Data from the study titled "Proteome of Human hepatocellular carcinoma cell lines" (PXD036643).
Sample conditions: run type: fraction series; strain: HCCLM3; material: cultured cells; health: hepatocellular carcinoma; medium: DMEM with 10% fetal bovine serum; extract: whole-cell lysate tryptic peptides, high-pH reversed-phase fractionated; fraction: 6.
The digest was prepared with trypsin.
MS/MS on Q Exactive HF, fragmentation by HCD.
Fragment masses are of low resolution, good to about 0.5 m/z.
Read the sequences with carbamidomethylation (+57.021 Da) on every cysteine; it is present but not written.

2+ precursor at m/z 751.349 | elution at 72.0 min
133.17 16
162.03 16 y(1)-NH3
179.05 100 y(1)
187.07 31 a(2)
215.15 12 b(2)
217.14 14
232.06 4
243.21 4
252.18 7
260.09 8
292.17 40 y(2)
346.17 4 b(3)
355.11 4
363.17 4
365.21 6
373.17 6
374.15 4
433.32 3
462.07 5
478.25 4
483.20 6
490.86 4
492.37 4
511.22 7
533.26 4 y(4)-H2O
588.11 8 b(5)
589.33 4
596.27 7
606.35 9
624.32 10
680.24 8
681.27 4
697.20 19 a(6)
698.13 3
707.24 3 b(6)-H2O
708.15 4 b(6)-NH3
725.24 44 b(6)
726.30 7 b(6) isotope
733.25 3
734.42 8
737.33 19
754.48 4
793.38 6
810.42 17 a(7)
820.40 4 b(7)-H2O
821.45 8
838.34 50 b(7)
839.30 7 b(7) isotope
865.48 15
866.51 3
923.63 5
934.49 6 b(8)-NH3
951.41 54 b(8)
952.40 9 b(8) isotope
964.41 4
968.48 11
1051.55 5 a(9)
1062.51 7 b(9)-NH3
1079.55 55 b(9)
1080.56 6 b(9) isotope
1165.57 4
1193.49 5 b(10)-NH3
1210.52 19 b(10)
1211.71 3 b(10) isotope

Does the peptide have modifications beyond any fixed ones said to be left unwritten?
No, none to report.

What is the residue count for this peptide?
12 residues long.

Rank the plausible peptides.
DVMQNHLLQMLC 99%